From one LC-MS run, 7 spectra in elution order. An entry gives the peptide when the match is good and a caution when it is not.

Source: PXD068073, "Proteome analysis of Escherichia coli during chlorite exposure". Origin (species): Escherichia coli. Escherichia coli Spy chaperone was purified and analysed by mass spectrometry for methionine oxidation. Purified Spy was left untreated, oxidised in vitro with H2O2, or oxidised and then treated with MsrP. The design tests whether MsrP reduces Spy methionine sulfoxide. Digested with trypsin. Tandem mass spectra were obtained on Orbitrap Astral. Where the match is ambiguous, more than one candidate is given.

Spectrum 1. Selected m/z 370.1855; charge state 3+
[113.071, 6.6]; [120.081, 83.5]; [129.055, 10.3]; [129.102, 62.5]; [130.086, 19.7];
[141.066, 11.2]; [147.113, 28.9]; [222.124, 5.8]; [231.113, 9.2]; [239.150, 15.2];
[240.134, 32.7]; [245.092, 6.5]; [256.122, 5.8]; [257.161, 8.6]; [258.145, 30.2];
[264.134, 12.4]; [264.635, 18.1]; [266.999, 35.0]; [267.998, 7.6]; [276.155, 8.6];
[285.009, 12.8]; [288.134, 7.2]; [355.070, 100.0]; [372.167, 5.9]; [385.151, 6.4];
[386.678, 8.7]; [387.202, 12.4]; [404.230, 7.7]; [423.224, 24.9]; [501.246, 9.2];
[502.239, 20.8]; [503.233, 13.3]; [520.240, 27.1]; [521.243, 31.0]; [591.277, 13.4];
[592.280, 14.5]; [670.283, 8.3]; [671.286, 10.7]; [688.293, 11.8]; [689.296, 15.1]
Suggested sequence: unassigned
Precursor neutral mass: 1107.535 Da

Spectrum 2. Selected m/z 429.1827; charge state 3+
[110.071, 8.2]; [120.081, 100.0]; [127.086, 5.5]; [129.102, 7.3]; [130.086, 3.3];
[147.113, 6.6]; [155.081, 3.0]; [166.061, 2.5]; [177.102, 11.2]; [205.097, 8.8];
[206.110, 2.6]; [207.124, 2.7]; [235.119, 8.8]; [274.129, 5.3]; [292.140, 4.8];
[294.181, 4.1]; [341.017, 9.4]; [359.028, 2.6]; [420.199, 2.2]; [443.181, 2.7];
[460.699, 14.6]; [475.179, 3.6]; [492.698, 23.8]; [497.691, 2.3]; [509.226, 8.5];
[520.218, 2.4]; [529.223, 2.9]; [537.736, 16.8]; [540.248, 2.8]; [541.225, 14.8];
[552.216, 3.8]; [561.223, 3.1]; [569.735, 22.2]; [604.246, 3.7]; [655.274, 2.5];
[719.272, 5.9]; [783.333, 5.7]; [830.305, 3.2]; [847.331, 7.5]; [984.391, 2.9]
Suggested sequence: FGPHQDM[+31.9898]M[+15.9949]FK
Probability correct: 90%
Chemical formula: C56H80N14O17S2; Calculated monoisotopic mass: 1284.5267 Da; Error: -0.4 ppm; From protein: Periplasmic chaperone Spy (spy, Q8XDZ4); Position in protein: 44-53; Precursor neutral mass: 1284.526 Da
Explained peaks: Imm-H at 110.071, Imm-F at 120.081, internal-GP-CO at 127.086, y1-H2O at 129.102, y1-NH3 at 130.086, y1 at 147.113, internal-GP at 155.081, a2 at 177.102, b2 at 205.097, internal-PH-CO at 207.124, internal-PH at 235.119, internal-GPH at 292.140, y2 at 294.181, internal-GPHQ at 420.199, y7-CH4SO++ at 460.699, y7++ at 492.698, y8-CH4SO++ at 509.226, y9-CH4SO++ at 537.736, y4-CH4SO at 540.248, y8++ at 541.225, y9++ at 569.735, y4 at 604.246, y5-CH4SO at 655.274, y5 at 719.272, y6-CH4SO at 783.333, y6-NH3 at 830.305, y6 at 847.331, y7 at 984.391

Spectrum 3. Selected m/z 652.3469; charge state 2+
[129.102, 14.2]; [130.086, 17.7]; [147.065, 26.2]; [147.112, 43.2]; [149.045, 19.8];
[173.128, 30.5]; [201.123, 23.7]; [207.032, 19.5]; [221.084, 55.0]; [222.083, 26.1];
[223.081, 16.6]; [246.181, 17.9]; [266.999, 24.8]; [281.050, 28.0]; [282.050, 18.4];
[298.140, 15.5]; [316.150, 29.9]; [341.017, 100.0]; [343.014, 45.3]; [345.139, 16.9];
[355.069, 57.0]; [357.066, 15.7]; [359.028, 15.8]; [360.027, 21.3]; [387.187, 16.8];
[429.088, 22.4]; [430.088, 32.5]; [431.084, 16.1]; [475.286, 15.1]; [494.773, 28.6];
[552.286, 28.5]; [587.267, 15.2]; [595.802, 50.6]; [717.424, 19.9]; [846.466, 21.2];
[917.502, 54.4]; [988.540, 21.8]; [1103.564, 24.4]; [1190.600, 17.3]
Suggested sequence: LSDAAENKGTAVK
Probability correct: 99%
Chemical formula: C54H94N16O21; Calculated monoisotopic mass: 1302.6779 Da; Error: +1.0 ppm; From protein: Small ribosomal subunit protein uS7 (rpsG, P66607); Position in protein: 124-136; Precursor neutral mass: 1302.679 Da; Specificity: one end was not made by the enzyme
Explained peaks: y1-H2O at 129.102, y1-NH3 at 130.086, y1 at 147.112, a2 at 173.128, b2 at 201.123, y2 at 246.181, b3-H2O at 298.140, b3 at 316.150, internal-SDAA at 345.139, b4 at 387.187, y5 at 475.286, y10++ at 494.773, y11++ at 552.286, b6 at 587.267, y12++ at 595.802, y7 at 717.424, y8 at 846.466, y9 at 917.502, y10 at 988.540, y11 at 1103.564, y12 at 1190.600

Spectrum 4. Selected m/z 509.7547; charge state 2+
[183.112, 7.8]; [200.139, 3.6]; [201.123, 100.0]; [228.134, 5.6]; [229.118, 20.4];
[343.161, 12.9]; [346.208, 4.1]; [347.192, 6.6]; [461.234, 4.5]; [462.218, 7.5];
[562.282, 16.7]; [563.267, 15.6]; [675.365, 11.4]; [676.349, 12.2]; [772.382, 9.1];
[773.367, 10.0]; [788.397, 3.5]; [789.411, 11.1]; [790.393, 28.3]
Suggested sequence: DLNLTDAQ[+0.9840]K
Probability correct: 90%
Chemical formula: C42H71N11O18; Calculated monoisotopic mass: 1017.4979 Da; Error: -3.0 ppm; From protein: Periplasmic chaperone Spy (spy, Q8XDZ4); Position in protein: 54-62; Precursor neutral mass: 1017.495 Da
Explained peaks: internal-LN-CO at 200.139, a2 at 201.123, internal-LN at 228.134, b2 at 229.118, b3 at 343.161, y3 at 347.192, y4 at 462.218, y5 at 563.267, y6 at 676.349, y7-H2O at 772.382, y7-NH3 at 773.367, y7 at 790.393

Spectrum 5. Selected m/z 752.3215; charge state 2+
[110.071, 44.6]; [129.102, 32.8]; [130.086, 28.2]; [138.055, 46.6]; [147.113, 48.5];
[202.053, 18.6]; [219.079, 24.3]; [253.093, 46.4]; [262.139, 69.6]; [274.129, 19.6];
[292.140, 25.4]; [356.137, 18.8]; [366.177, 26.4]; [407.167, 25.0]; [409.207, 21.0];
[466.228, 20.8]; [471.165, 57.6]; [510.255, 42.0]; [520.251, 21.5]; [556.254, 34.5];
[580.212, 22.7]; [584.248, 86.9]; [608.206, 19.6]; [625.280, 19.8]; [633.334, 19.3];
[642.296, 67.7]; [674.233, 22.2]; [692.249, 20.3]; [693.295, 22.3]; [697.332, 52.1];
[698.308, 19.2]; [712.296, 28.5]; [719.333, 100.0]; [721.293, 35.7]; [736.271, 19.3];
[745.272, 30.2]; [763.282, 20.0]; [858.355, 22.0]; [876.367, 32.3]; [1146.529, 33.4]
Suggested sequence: AM[+15.9949]HDIIASDTFDK with an aluminium ion in place of three protons (+23.958 Da) (unlocalised)
Probability correct: 90%
From protein: Periplasmic chaperone Spy (spy, Q8XDZ4); Position in protein: 86-98; Precursor neutral mass: 1502.628 Da
Explained peaks: Imm-H at 110.071, y1-H2O at 129.102, y1-NH3 at 130.086, y1 at 147.113, b2 at 219.079, y2 at 262.139, b3-CH4SO at 292.140, b3 at 356.137, internal-HDI at 366.177, b4-CH4SO at 407.167, y3 at 409.207, b4 at 471.165, y4 at 510.255, b5-CH4SO at 520.251, a5 at 556.254, b5 at 584.248, b6-CH4SO at 633.334, b6 at 697.332, y6 at 736.271

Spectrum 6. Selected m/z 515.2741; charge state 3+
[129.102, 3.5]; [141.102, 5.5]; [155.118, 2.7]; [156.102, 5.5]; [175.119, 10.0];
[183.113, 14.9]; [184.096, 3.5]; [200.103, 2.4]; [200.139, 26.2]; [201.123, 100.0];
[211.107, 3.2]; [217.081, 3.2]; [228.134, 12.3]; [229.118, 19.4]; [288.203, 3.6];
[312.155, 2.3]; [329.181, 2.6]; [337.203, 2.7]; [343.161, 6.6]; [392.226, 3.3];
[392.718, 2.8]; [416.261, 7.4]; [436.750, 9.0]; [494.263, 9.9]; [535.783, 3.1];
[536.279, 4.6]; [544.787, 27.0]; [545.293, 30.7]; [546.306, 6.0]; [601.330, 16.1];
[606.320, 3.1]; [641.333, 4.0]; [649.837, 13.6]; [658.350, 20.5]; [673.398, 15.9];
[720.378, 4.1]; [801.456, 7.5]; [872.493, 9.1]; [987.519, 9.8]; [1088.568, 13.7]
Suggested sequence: DLNLTDAQKQ[+0.9840]QIR
Probability correct: 95%
Chemical formula: C64H110N20O24; Calculated monoisotopic mass: 1542.8002 Da; Error: +0.2 ppm; From protein: Periplasmic chaperone Spy (spy, Q8XDZ4); Position in protein: 54-66; Precursor neutral mass: 1542.800 Da
Explained peaks: y1 at 175.119, internal-AQ at 200.103, internal-LN-CO at 200.139, a2 at 201.123, b2-H2O at 211.107, internal-TD at 217.081, internal-LN at 228.134, b2 at 229.118, y2 at 288.203, internal-NLT at 329.181, y5++ at 337.203, b3 at 343.161, y6-NH3++ at 392.718, y3 at 416.261, y7++ at 436.750, y8++ at 494.263, y9-H2O++ at 535.783, y9-NH3++ at 536.279, y9++ at 544.787, y9++ iso1 at 545.293, y10++ at 601.330, y11-NH3++ at 649.837, y11++ at 658.350, y5 at 673.398, y6 at 801.456, y7 at 872.493, y8 at 987.519, y9 at 1088.568

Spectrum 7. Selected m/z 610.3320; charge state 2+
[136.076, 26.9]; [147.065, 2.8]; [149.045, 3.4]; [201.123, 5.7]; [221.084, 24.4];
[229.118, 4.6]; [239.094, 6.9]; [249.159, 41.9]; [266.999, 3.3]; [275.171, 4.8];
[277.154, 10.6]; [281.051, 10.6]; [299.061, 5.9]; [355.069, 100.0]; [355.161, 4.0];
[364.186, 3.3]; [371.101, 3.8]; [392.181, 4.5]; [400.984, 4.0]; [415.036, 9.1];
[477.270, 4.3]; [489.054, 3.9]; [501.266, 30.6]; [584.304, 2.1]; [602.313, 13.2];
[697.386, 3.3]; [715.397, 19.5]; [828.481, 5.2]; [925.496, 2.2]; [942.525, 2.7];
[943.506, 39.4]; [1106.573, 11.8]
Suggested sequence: IYN[+0.9840]ILTPEQK
Probability correct: 99%
Chemical formula: C56H90N12O18; Calculated monoisotopic mass: 1218.6496 Da; Error: -0.1 ppm; From protein: Periplasmic chaperone Spy (spy, Q8XDZ4); Position in protein: 126-135; Precursor neutral mass: 1218.649 Da
Explained peaks: Imm-Y at 136.076, internal-N[+0.9840]I-CO at 201.123, internal-N[+0.9840]I at 229.118, a2 at 249.159, y2 at 275.171, b2 at 277.154, internal-PEQ at 355.161, a3 at 364.186, b3 at 392.181, y4 at 501.266, y5-H2O at 584.304, y5 at 602.313, y6-H2O at 697.386, y6 at 715.397, y7 at 828.481, y8-H2O at 925.496, y8 at 943.506, y9 at 1106.573